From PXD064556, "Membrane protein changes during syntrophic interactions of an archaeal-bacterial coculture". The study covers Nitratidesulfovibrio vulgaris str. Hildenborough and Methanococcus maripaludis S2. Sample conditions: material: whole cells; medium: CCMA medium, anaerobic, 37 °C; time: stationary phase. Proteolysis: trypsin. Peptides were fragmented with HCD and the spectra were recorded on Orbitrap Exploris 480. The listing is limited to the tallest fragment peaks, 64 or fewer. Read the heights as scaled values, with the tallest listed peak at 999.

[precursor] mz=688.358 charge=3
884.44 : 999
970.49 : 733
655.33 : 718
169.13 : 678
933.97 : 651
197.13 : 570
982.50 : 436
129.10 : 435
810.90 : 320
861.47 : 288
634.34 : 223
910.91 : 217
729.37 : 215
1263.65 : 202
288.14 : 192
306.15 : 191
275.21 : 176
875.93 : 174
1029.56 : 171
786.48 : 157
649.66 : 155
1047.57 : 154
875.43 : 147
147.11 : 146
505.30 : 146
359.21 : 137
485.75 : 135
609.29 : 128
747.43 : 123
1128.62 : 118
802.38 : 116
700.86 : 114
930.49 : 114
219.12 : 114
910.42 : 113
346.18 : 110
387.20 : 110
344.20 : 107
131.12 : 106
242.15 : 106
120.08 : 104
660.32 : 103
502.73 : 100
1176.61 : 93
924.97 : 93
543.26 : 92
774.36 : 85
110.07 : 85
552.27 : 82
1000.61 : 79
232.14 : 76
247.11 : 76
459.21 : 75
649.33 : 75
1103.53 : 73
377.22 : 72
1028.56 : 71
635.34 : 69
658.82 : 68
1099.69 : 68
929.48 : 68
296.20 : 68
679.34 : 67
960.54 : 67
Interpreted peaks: 147.11 -> y1 +K | 275.21 -> y2 +K | 505.30 -> y4 +TE | 634.34 -> y5 +E | 747.43 -> y6 +I | 861.47 -> y7 +N | 960.54 -> y8 +V | 1047.57 -> y9 +S | 1176.61 -> y10 +E | 1263.65 -> y11 +S | 700.86 -> y12++ +H | 729.37 -> y13++ +G | 810.90 -> y14++ +Y | 884.44 -> y15++ +F | 933.97 -> y16++ +V | 982.50 -> y17++ +P | 655.33 -> y17+++ | 197.13 -> b2 +VP | 296.20 -> b3 +V | 1103.53 -> b10 | 552.27 -> b10++ | 658.82 -> b12++ +VN | 129.10 -> y1-H2O | 1029.56 -> y9-H2O | 802.38 -> y14-NH3++ | 875.43 -> y15-H2O++ | 875.93 -> y15-NH3++ | 924.97 -> y16-H2O++ | 543.26 -> b10-H2O++ | 169.13 -> a2 | 344.20 -> int PVF | 110.07 -> immonium H | 120.08 -> immonium F
Candidate: VPVFYGHSESVNIETEKK, firm
PTMs: none
Calculated monoisotopic mass: 2062.0371 Da
Bond coverage: 16 of 17
Protein: Aspartate-semialdehyde dehydrogenase (asd, Q726Q8)
Position in protein: 238-255
Neutral mass: 2062.052 Da
Residues the ladder does not order: T15-E16